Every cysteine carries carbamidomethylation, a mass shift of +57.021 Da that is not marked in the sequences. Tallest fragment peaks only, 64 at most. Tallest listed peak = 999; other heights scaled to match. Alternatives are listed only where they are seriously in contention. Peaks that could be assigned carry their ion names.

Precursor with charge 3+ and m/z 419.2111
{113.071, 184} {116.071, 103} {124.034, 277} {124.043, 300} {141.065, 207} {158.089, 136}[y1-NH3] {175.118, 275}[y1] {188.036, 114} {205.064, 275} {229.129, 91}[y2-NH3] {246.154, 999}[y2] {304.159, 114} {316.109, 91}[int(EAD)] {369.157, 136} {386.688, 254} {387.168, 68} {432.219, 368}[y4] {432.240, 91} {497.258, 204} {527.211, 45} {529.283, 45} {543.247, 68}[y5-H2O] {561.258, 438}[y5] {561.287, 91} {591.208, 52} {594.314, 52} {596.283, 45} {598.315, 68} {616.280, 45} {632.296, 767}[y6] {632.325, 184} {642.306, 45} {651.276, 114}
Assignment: ELNPGLAEADAR, probability 0.90
Share of listed intensity explained: 51%
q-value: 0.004
Order not shown by the fragments: E1-L6, A9-D10

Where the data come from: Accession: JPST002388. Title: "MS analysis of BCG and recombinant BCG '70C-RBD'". Digested with trypsin. MS used: TripleTOF 5600.